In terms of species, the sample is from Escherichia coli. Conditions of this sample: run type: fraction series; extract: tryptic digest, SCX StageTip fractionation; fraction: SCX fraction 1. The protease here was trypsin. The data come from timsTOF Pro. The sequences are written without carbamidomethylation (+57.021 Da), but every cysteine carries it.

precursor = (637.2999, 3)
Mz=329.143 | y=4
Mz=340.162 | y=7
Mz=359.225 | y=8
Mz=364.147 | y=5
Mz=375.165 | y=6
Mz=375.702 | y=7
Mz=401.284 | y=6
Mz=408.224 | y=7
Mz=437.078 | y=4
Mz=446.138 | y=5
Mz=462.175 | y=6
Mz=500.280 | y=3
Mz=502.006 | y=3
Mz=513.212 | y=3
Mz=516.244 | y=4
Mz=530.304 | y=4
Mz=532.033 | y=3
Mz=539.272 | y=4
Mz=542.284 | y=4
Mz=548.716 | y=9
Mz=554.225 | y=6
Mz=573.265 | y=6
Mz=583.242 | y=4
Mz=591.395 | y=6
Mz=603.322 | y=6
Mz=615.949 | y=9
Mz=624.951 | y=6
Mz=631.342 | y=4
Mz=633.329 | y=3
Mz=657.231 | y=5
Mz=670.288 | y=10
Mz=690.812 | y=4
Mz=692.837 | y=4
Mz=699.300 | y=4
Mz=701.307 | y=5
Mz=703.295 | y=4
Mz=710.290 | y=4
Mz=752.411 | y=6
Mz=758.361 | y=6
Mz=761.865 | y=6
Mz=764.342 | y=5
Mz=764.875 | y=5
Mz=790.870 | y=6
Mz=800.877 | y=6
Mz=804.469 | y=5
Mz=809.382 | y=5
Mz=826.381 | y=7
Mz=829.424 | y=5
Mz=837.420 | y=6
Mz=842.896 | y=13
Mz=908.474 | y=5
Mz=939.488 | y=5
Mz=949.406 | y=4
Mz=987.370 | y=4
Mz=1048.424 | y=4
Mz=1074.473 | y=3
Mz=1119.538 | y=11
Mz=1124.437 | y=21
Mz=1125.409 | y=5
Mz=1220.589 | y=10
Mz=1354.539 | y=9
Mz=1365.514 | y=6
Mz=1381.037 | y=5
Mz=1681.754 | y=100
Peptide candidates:
#1 DIPGFCTFM(+15.99)EHELVAK (prob. 90%)
Modifications: oxidation on M9
Matched intensity: 31%
Source protein: Sulfur carrier protein TusA (tusA, P0A892)
Explained peaks:
| m/z | ion |
|---|---|
| 1119.538 | y9 |
| 1220.589 | y10 |
| 690.812 | y11^2 |
| 764.342 | y12^2 |
| 1681.754 | y14 |
| 908.474 | y8-CH4SO |
| 462.175 | internal-PGFC |
| 710.290 | internal-PGFCTF |